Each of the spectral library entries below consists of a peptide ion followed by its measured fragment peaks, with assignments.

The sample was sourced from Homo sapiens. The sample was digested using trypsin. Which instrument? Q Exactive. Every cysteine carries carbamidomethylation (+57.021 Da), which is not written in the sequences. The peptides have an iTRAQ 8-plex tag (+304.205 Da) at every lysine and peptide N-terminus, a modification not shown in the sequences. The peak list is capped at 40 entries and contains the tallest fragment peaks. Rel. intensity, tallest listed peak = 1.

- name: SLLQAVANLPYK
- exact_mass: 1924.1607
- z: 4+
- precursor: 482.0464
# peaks
101.071  0.178 (imm. Q)
105.055  0.117
136.076  0.139 (imm. Y)
143.100  0.190
143.118  0.196 (int(AV-CO))
145.100  0.117
145.110  0.096
147.109  0.160
153.108  0.094
171.113  0.186 (int(AV))
186.087  0.224 (int(AN))
195.087  0.100
200.103  0.086 (int(QA))
201.183  0.382
203.183  0.177
219.193  0.286
221.194  0.115
233.129  0.303
242.150  0.157 (int(LQ))
254.150  0.081
282.144  0.126
285.155  0.172 (int(VAN))
299.171  0.183 (int(QAV))
305.208  0.186 (tag ion)
309.709  0.164
356.222  0.196 (y3^2)
373.737  0.161
374.232  0.482
392.241  0.599 (b1)
409.256  0.293
451.315  0.743 (y1)
477.330  0.218 (a2)
487.315  0.365 (b2-H2O)
505.326  1.000 (b2)
590.416  0.086 (a3)
614.378  0.466 (y2)
618.409  0.389 (b3)
711.430  0.707 (y3)
746.468  0.238 (b4)
817.505  0.365 (b5)
Certainty: 0.99

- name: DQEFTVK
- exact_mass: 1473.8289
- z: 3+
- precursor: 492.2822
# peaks
101.071  0.105 (imm. Q)
102.055  0.237 (imm. E)
129.102  0.110
136.076  0.136
141.093  0.167
143.100  0.227
145.100  0.218
145.110  0.136
147.109  0.163
153.109  0.225
159.104  0.135
160.088  0.401
161.110  0.109
162.095  0.432
163.111  0.132
171.076  0.109
173.128  0.156
175.119  0.268
201.183  0.537
203.184  0.291
205.191  0.116
215.121  0.094
219.193  0.365
221.194  0.185
305.210  0.164 (tag ion)
362.230  0.277
388.245  0.113
420.236  0.674 (b1)
437.261  0.100
447.319  0.108
451.315  1.000 (y1)
475.316  0.247
548.295  0.432 (b2)
550.383  0.258 (y2)
645.385  0.223
649.341  0.191 (a3)
651.434  0.144 (y3)
677.338  0.609 (b3)
734.469  0.112
907.439  0.101 (b5-H2O)
Certainty: 0.99

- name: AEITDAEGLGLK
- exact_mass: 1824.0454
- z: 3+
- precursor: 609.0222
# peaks
102.055  0.159 (imm. E)
110.072  0.112
136.076  0.738
141.093  0.140
143.100  0.185
143.118  0.106
145.100  0.136
145.110  0.117
147.109  0.196
175.119  0.134
201.183  0.572
203.184  0.306
205.190  0.165
219.193  0.386
221.194  0.197
229.118  0.088
305.209  0.210 (tag ion)
376.246  0.123 (b1)
404.278  0.137
434.252  0.294
451.315  1.000 (y1)
475.315  0.098
505.288  0.247 (b2)
548.368  0.148
564.399  0.199 (y2)
574.384  0.110
581.319  0.093
606.299  0.098
618.372  0.125 (b3)
621.421  0.364 (y3)
668.351  0.089
705.369  0.115
707.360  0.109
708.458  0.142
725.375  0.504
834.448  0.174 (b5)
860.442  0.179
888.437  0.361
911.411  0.127
1091.549  0.090 (b8)
Certainty: 0.99

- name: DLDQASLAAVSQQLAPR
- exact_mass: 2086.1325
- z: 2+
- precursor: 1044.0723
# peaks
139.087  0.085
141.093  0.158
143.100  0.142
145.100  0.129
145.110  0.079
147.109  0.135
163.098  0.092
175.119  0.201 (y1)
201.183  0.393
203.184  0.190
205.190  0.096
219.193  0.124
255.086  0.087
255.145  0.129 (y2-NH3)
272.172  0.134 (y2)
305.208  0.105
343.209  0.104 (y3)
418.293  0.132
419.238  0.085
420.237  1.000 (b1)
533.318  0.125 (b2)
648.348  0.563 (b3)
684.346  0.094
696.354  0.083
776.406  0.168 (b4)
799.440  0.166 (y7)
847.441  0.112 (b5)
898.505  0.094 (y8)
912.964  0.086
969.543  0.133 (y9)
1036.051  0.077
1040.584  0.206 (y10)
1048.048  0.079
1153.658  0.081 (y11)
1240.708  0.171 (y12)
1311.749  0.122 (y13)
1439.803  0.247 (y14)
1554.828  0.102 (y15)
1667.898  0.142 (y16)
1782.933  0.169
Certainty: 0.99